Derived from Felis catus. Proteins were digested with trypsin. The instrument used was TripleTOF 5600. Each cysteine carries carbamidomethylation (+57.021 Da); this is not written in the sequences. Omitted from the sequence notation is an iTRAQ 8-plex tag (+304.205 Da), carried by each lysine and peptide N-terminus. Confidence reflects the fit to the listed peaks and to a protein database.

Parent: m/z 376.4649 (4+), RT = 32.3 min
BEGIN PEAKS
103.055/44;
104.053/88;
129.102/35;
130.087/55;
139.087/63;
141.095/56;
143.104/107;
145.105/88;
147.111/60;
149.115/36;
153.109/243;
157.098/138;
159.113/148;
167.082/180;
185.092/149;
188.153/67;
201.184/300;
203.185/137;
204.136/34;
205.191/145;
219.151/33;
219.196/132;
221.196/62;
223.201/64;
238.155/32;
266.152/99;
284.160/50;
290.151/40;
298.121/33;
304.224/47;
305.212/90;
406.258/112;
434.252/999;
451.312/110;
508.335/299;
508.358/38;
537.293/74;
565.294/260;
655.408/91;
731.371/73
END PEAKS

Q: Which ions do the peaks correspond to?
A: 104.053 imm. M; 157.098 internal PS-CO; 167.082 internal PS-H2O; 185.092 internal PS; 284.160 internal PSV; 305.212 intact tag; 406.258 a1; 434.252 b1; 451.312 y1; 508.335 y2; 537.293 a2; 565.294 b2; 655.408 y3; 731.371 b4-H2O

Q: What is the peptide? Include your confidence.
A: EMPSVFGK [99%]

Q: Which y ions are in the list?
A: y1, y2 and y3.

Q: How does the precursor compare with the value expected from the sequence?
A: Theory gives m/z 376.4679; the error is then -7.9 ppm.